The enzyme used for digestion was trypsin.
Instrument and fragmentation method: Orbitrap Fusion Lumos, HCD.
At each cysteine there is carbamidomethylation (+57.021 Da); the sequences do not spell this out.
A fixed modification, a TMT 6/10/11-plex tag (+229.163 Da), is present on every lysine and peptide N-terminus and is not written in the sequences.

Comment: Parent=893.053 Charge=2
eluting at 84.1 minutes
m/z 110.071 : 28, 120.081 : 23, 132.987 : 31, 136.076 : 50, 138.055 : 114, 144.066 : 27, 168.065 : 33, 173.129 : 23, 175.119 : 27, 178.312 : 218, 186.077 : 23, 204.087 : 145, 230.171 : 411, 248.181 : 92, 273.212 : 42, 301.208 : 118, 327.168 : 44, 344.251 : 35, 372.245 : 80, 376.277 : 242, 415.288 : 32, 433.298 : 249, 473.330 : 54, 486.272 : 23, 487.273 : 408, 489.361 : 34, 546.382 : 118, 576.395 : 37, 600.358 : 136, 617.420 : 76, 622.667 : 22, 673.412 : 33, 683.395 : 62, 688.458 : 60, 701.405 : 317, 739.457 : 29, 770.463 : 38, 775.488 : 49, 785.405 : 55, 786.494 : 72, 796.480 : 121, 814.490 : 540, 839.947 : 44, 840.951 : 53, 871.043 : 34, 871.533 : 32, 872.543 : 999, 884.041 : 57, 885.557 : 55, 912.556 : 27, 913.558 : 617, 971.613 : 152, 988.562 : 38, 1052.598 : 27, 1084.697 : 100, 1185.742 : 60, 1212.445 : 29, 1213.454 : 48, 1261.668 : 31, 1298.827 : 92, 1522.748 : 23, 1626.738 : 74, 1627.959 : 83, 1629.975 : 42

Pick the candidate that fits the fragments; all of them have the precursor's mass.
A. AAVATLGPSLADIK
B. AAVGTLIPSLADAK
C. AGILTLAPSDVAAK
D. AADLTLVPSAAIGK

Final answer: D, AADLTLVPSAAIGK. Matched fragment ions of the b and y series: 4 for A, 3 for B, 3 for C and 18 for D.

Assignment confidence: confident, 99%
Fragment annotation:
- 230.171: whole tag
- 273.212: a1
- 301.208: b1
- 327.168: internal-PSAA
- 344.251: a2
- 372.245: b2
- 376.277: y1
- 415.288: y2-H2O
- 433.298: y2
- 487.273: b3
- 546.382: y3
- 600.358: b4
- 617.420: y4
- 673.412: a5
- 683.395: b5-H2O
- 688.458: y5
- 701.405: b5
- 775.488: y6
- 786.494: a6
- 796.480: b6-H2O
- 814.490: b6
- 872.543: y7
- 884.041: prec-H2O++
- 885.557: a7
- 913.558: b7
- 971.613: y8
- 1084.697: y9
- 1185.742: y10
- 1298.827: y11